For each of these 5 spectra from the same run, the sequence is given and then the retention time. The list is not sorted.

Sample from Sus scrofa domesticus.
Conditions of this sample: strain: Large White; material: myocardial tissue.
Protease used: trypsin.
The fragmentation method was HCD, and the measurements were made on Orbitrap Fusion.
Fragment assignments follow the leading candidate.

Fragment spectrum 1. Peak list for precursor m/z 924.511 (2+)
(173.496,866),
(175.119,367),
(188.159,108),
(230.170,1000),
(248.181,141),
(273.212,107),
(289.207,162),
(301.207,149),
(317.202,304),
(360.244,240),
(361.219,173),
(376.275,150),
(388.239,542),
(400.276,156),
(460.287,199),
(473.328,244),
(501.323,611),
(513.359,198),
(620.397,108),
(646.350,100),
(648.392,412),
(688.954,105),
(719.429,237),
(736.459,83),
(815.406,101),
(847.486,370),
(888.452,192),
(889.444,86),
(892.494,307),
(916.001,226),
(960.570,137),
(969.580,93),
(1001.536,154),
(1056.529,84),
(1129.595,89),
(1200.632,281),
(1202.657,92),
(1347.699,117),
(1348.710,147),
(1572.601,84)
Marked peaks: 175.119 y1, 460.287 y4, 646.350 y6, 888.452 y8, 1001.536 y9, 1129.595 y10, 1200.632 y11, 1347.699 y12, 317.202 b1, 388.239 b2, 501.323 b3, 648.392 b4, 719.429 b5, 847.486 b6, 960.570 b7, 289.207 a1, 360.244 a2, 473.328 a3, 620.397 a4, 916.001 p-NH3++, 230.170 whole tag, 1348.710 y12 M+1
Best candidate: [TMT6plex]-SALFAQLNQGEAITR - secure
Retention time: 131.3 min

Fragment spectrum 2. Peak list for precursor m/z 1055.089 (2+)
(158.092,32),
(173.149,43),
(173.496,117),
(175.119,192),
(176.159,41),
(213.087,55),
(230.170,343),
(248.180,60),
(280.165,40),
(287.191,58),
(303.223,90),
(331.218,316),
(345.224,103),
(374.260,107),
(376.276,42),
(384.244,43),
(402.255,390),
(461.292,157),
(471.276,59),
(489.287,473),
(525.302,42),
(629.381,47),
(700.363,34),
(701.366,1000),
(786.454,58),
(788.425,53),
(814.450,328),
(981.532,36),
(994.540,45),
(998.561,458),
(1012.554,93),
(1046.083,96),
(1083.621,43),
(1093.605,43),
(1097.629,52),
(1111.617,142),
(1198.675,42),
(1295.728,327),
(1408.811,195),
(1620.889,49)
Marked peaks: 175.119 y1, 345.224 y3, 788.425 y8, 998.561 y10, 1097.629 y11, 1198.675 y12, 1295.728 y13, 1408.811 y14, 1620.889 y16, 331.218 b1, 402.255 b2, 489.287 b3, 701.366 b5, 814.450 b6, 1012.554 b8, 1111.617 b9, 158.092 y1-NH3, 981.532 y10-NH3, 384.244 b2-H2O, 471.276 b3-H2O, 994.540 b8-H2O, 1093.605 b9-H2O, 303.223 a1, 374.260 a2, 461.292 a3, 786.454 a6, 1083.621 a9, 1046.083 p-H2O++, 213.087 internal-PD, 525.302 internal-PLGSAV, 230.170 whole tag
Best candidate: [TMT6plex]-TASPDLPTVPLGSAVEAVR - secure
Retention time: 165.8 min

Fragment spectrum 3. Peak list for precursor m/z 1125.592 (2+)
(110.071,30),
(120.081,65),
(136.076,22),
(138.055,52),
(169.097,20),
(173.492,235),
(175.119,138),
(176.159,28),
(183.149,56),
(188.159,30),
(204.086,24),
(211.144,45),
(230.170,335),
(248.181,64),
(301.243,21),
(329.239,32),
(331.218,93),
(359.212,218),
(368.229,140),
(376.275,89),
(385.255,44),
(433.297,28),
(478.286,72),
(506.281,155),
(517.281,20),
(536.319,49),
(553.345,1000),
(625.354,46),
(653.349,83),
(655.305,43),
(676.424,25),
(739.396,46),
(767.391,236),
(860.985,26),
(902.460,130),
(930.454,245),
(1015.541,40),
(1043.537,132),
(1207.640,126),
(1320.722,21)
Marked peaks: 175.119 y1, 385.255 y3, 553.345 y5, 1207.640 y11, 1320.722 y12, 359.212 b1, 506.281 b2, 653.349 b3, 767.391 b4, 930.454 b5, 1043.537 b6, 368.229 y3-NH3, 536.319 y5-NH3, 331.218 a1, 478.286 a2, 625.354 a3, 739.396 a4, 902.460 a5, 1015.541 a6, 169.097 internal-PA, 183.149 internal-LP-CO, 211.144 internal-LP, 655.305 internal-PLSNQD, 120.081 imm. F, 136.076 imm. Y, 230.170 whole tag
Best candidate: [TMT6plex]-EFFNYLPLSNQDPAPIR - secure
Retention time: 217.5 min

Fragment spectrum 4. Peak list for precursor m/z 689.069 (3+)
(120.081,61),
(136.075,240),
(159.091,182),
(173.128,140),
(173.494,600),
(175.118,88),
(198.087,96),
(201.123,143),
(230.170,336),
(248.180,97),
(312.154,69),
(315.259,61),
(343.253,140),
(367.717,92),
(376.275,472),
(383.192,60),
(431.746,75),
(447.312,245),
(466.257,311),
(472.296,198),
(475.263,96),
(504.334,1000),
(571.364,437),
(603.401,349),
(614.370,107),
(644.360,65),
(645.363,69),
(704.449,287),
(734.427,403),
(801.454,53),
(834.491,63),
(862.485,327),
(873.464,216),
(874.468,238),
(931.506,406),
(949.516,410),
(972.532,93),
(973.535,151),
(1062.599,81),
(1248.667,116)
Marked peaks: 376.275 y1, 447.312 y2, 504.334 y3, 603.401 y4, 704.449 y5, 343.253 b1, 472.296 b2, 571.364 b3, 734.427 b4, 862.485 b5, 949.516 b6, 1062.599 b7, 1248.667 b9, 931.506 b6-H2O, 315.259 a1, 834.491 a5, 173.128 internal-SI-CO, 201.123 internal-SI, 136.075 imm. Y, 230.170 whole tag
Best candidate: [TMT6plex]-LEVYQSIADLTVGAK[TMT6plex] - secure
Retention time: 225.6 min

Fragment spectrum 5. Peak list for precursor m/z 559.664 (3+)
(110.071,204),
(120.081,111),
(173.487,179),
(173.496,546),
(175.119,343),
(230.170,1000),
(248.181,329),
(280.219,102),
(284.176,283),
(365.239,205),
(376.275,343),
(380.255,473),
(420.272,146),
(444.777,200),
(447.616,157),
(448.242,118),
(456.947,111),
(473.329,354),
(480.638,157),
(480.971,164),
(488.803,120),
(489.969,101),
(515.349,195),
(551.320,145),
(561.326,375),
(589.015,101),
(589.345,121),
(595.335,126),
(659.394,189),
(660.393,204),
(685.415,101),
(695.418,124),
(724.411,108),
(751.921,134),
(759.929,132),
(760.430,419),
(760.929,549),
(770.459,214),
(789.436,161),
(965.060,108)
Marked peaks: 175.119 y1, 380.255 y5++, 444.777 y6++, 448.242 b2, 561.326 b3, 660.393 b4, 789.436 b5, 515.349 y2-NH3, 230.170 whole tag
Best candidate: [TMT6plex]-MSLVEEGAVK[TMT6plex]R - secure
Retention time: 68.6 min